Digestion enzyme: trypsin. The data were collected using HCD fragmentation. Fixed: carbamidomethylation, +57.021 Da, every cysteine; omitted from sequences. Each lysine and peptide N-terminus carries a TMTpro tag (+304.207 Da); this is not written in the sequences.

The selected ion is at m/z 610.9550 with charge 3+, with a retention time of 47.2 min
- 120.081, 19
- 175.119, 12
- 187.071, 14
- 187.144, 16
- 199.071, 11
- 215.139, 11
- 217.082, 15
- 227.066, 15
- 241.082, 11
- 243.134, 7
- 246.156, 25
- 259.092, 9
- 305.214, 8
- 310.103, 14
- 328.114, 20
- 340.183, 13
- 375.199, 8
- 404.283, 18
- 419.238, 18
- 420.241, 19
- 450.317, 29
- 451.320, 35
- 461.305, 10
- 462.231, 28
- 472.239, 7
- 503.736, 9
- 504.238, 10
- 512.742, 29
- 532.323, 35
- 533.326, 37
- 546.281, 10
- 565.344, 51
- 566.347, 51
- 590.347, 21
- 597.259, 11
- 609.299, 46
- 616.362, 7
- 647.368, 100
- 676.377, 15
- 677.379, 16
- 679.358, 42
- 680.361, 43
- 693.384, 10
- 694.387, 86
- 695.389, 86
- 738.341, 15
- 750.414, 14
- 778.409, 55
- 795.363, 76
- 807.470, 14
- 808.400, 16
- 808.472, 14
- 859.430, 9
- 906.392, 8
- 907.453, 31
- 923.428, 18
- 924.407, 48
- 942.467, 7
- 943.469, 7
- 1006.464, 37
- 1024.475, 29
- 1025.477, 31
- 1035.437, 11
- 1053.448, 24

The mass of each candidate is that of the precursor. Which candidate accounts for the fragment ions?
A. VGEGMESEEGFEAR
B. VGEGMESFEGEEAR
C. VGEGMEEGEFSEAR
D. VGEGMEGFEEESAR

C, i.e. VGEGMEEGEFSEAR.

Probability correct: 99%
Peak labels:
120.081  F immonium
175.119  y1
246.156  y2
305.214  whole tag
375.199  y3
404.283  b1
461.305  b2
462.231  y4
590.347  b3
609.299  y5
647.368  b4
738.341  y6
750.414  a5
778.409  b5
795.363  y7
906.392  y8-H2O
907.453  b6
924.407  y8
1035.437  y9-H2O
1053.448  y9